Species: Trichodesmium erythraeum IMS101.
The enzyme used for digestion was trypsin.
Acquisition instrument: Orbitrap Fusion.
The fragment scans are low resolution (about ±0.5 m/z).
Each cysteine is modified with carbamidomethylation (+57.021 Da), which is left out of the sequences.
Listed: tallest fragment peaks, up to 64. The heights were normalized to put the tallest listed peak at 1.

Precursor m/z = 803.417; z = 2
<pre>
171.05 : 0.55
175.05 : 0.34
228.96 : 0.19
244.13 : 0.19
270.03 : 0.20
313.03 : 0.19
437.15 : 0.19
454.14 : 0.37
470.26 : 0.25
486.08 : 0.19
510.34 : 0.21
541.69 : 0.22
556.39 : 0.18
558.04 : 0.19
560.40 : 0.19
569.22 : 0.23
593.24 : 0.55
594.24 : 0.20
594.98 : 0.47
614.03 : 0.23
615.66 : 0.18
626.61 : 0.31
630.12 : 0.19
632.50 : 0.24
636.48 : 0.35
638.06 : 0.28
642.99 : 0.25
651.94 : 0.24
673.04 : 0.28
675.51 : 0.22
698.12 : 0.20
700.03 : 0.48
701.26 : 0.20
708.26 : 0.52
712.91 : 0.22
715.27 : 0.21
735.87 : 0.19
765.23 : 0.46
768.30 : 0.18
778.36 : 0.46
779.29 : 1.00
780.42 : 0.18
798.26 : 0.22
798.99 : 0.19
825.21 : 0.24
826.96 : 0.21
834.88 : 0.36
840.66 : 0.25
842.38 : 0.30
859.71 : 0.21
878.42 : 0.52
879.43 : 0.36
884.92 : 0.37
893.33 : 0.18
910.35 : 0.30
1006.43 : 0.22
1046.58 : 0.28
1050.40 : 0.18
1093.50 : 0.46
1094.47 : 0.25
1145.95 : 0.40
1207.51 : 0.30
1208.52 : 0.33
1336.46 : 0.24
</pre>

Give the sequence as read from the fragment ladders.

A neutral mass of 1604.819 Da follows from the precursor at m/z 803.417 with charge 2+.

From a start of water plus a proton (19.018), the y ions read from the C-terminal end:
y1 175.05: +156.03 = R
y 593.24: +418.19 = an unassigned stretch
y 708.26: +115.02 = D
y 779.29: +71.03 = A
y 878.42: +99.13 = V
y 1006.43: +128.01 = K/Q
y 1093.50: +87.07 = S
y 1207.51: +114.01 = N
y 1336.46: +128.95 = E
Remainder from the last y ion to MH+: 269.37 = a gap that could be L/I + R

Beginning at a proton (1.007), read the b ions from the N-terminus:
b2 171.05: +170.04 = a gap that could be A + V, or G + L/I
b3 270.03: +98.98 = V

From these steps alone: [gap 170.04]VENS(K/Q)VAD[gap 418.19]R.

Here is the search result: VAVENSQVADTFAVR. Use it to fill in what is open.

Gap 170.04 -> VA (170.106)
Gap 418.19 -> TFAV (418.222)
Total: 1604.816 Da calculated, 1604.819 Da from the precursor.

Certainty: very high, 99%
Assigned peaks:
175.05	y1+
593.24	y5+
708.26	y6+
779.29	y7+
878.42	y8+
1006.43	y9+
1093.50	y10+
1207.51	y11+
1336.46	y12+
171.05	b2+
270.03	b3+
594.24	y5+ M+1
780.42	y7+ M+1
879.43	y8+ M+1
1094.47	y10+ M+1